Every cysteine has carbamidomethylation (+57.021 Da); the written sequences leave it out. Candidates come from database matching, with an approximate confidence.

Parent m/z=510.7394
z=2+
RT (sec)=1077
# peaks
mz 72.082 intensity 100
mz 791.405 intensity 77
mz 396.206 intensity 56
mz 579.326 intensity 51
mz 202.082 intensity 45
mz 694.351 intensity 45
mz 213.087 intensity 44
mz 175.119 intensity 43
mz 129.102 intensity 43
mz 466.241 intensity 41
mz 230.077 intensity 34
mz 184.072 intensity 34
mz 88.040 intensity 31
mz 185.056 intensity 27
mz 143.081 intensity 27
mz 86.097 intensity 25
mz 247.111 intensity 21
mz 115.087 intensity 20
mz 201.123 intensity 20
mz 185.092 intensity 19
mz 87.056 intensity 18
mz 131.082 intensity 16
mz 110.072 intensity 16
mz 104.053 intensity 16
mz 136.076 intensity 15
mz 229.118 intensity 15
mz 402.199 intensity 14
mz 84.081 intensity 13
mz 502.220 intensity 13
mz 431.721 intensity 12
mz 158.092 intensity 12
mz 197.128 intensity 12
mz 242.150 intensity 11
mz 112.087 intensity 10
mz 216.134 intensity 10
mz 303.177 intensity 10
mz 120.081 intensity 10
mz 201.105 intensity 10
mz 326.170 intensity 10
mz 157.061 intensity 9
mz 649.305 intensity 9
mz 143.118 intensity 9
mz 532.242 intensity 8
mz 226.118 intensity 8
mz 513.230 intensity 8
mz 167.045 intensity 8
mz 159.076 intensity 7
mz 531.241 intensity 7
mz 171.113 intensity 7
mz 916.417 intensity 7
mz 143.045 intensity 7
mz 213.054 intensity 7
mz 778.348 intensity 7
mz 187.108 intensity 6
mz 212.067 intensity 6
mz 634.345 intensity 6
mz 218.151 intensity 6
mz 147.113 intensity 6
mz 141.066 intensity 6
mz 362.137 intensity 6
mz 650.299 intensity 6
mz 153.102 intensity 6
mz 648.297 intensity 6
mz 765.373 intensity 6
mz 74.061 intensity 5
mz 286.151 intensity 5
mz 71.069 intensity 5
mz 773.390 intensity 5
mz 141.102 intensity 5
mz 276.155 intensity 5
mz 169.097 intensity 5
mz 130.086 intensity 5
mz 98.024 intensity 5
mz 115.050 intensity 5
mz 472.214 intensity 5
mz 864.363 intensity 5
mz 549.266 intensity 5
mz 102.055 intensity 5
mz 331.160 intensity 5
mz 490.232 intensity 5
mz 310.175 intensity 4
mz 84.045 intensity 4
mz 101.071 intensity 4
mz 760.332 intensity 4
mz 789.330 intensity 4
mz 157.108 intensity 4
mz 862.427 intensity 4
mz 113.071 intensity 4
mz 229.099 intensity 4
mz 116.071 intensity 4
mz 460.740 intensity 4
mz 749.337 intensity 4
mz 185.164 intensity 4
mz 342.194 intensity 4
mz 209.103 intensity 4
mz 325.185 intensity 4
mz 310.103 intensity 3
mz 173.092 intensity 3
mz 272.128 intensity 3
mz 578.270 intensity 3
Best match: NDPDIYQR, 0.99
Mods: none; Formula: C43H65N13O16; Error: -2.9 ppm; Bond coverage: 6 of 7
Annotation:
84.05 immonium Q-NH3
86.10 immonium L/I
87.06 a(1)
88.04 immonium D
101.07 immonium Q
112.09 immonium R-NH3
136.08 immonium Y
157.11 y(1)-H2O
158.09 y(1)-NH3
175.12 y(1)
202.08 a(2)
212.07 b(2)-H2O
213.05 b(2)-NH3
230.08 b(2)
286.15 y(2)-NH3
303.18 y(2)
310.10 b(3)-NH3
326.17 int(PDI)
396.21 y(6)++
466.24 y(3)
579.33 y(4)
694.35 y(5)
773.39 y(6)-H2O
791.41 y(6)

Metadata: Species: Myxococcus xanthus DK 1622. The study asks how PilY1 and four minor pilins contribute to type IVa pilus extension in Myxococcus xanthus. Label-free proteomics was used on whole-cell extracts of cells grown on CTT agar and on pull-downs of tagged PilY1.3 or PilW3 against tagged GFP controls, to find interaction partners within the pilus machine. Recorded for this sample: strain: DK1622 derivative. Enzyme used for proteolysis: trypsin. Instrument of acquisition: Q Exactive.